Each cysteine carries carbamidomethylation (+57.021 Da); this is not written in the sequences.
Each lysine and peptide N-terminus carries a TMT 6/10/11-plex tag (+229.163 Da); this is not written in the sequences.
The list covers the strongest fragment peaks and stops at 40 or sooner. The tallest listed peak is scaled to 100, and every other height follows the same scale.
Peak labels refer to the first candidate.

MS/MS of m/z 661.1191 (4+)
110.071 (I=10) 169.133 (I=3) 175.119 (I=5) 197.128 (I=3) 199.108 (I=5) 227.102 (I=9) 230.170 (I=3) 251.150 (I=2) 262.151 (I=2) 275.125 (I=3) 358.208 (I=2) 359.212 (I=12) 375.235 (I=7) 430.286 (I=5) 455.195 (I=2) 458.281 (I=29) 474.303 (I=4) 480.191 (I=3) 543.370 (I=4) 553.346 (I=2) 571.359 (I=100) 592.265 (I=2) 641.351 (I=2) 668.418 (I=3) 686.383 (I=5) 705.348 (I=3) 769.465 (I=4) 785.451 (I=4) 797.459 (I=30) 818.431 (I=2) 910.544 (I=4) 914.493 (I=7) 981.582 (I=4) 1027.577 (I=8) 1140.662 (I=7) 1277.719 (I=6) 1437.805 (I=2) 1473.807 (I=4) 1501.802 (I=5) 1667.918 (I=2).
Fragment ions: 110.071 is immonium H | 169.133 is internal PV-CO | 175.119 is y1+ | 197.128 is internal PV | 199.108 is internal PE-CO | 227.102 is internal PE | 230.170 is tag ion | 251.150 is internal HL | 262.151 is y2+ | 275.125 is internal HH | 358.208 is y3-NH3+ | 359.212 is b1+ | 375.235 is y3+ | 430.286 is a2+ | 458.281 is b2+ | 474.303 is y4+ | 543.370 is a3+ | 571.359 is b3+ | 668.418 is b4+ | 686.383 is y6+ | 769.465 is a5+ | 785.451 is y7+ | 797.459 is b5+ | 910.544 is b6+ | 914.493 is y8+ | 981.582 is b7+ | 1027.577 is y9+ | 1140.662 is y10+ | 1277.719 is y11+ | 1437.805 is b11-CH4SO+ | 1473.807 is a11+ | 1501.802 is b11+ | 1667.918 is y15-CH4SO+
Sequence: EVLPEIAVM[Oxidation]HHLIEVDPVLSR 99%
Modified residues: oxidation on M9; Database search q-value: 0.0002

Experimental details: Species sampled: Staphylococcus aureus. Experimental condition: tmt mix: ticagrelor doses and temperatures (2D thermal proteome profiling). Protease used: trypsin. Run on Q Exactive.